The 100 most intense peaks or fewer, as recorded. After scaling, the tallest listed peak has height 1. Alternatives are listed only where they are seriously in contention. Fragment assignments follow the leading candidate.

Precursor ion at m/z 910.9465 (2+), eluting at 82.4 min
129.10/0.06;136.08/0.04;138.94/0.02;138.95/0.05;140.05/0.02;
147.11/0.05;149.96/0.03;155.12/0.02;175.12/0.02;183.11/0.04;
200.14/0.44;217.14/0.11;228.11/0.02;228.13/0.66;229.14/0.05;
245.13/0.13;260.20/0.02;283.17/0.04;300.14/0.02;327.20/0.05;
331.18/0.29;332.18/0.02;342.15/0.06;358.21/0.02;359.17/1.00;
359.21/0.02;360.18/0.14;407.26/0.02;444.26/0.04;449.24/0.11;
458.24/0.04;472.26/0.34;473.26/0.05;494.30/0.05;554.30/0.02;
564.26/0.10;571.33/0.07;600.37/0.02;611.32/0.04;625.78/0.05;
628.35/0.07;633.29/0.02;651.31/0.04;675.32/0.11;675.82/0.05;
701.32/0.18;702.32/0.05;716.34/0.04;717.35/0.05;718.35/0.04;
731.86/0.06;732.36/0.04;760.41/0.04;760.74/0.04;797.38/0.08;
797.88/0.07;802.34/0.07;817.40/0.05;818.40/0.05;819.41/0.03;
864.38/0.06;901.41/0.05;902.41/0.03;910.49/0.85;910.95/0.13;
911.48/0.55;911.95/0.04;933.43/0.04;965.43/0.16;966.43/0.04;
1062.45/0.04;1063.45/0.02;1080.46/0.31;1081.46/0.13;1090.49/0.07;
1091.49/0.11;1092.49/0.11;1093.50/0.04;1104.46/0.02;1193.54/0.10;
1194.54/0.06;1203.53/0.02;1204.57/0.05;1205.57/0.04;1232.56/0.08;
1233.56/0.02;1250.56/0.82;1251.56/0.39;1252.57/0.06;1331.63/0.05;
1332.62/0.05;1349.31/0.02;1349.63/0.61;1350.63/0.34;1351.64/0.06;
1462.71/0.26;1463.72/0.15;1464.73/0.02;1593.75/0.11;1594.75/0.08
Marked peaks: b(3) (359.17) | y(11) (1250.56) | b(2) (228.13) | y(12) (1349.63) | a(2) (200.14) | y(11) isotope (1251.56) | b(4) (472.26) | y(12) isotope (1350.63) | y(9) (1080.46) | a(3) (331.18) | y(13) (1462.71) | y(6) (701.32) | y(8) (965.43) | y(13) isotope (1463.72) | b(3) isotope (360.18) | internal LM (245.13) | y(9) isotope (1081.46) | prec²⁺ (910.95) | internal LM-CO (217.14) | y(12)²⁺ (675.32) | y(4) (449.24) | y(14) (1593.75) | y(10) (1193.54) | y(5) (564.26) | y(11)-H2O (1232.56) | y(14)²⁺ (797.38) | y(14) isotope (1594.75) | y(14)²⁺ isotope (797.88) | b(5) (571.33) | b(6) (628.35) | y(7) (864.38) | y(12) 2nd isotope (1351.64) | b(3)-NH3 (342.15) | y(1)-H2O (129.10) | y(10) isotope (1194.54) | y(13)²⁺ (731.86) | y(11) 2nd isotope (1252.57) | y(1) (147.11) | y(12)²⁺ isotope (675.82) | y(6) isotope (702.32) | y(12)-H2O (1331.63) | b(4) isotope (473.26) | y(11)²⁺ (625.78) | b(2) isotope (229.14) | b(6)-NH3 (611.32) | a(4) (444.26) | y(8) isotope (966.43) | y(9)-H2O (1062.45) | y(13)²⁺ isotope (732.36) | imm. Y (136.08) | internal LMI (358.21) | y(9)-H2O isotope (1063.45) | y(13) 2nd isotope (1464.73) | b(5)-NH3 (554.30) | a(3) isotope (332.18) | y(11)-H2O isotope (1233.56)
Best hit: NLMIVGIDTYHDSSQK
Estimated probability: 0.99
Modifications: none | Monoisotopic mass: 1819.8774 Da | Precursor mass error: +0.5 ppm | Bonds covered: 12 of 15 | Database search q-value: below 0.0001 | Order not shown by the fragments: N1-L2, S13-Q15

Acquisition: Organism: Nematostella vectensis. Protein digestion was performed with trypsin. Which instrument and fragmentation? Q Exactive and HCD.